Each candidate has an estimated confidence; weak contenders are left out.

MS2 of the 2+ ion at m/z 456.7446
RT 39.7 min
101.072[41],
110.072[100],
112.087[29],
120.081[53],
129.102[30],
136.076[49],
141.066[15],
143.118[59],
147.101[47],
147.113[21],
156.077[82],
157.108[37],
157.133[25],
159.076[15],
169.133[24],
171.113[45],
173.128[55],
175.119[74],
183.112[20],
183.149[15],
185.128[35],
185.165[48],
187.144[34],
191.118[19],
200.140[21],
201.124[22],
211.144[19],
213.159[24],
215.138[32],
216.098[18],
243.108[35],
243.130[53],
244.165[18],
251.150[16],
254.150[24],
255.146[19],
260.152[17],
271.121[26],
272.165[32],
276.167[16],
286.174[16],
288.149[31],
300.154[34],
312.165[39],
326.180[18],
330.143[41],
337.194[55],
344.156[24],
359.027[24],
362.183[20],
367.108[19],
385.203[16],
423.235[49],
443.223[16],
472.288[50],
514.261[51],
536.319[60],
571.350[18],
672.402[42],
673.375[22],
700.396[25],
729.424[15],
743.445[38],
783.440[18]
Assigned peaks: imm. H 110.072, y_1+ 156.077, a_2+ 159.076, y_2+ 243.108, b_3+ 300.154, y_3+ 330.143, y_4+ 443.223, y_5+ 514.261
Proposed sequence: ADLVALSSH 99%
Elemental formula: C39H65N11O14
Calculated mass: 911.4712 Da
Error: +3.7 ppm
Share of listed intensity explained: 18%
Cleavages seen: 6 of 8
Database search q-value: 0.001

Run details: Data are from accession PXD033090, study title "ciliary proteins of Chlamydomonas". This sample is of Chlamydomonas reinhardtii origin. Sample details: strain: 21gr (CC-1690, mt+); genotype: wild type; material: cilia. Protease for the digest: trypsin. Fragmentation: HCD; instrument: Q Exactive HF.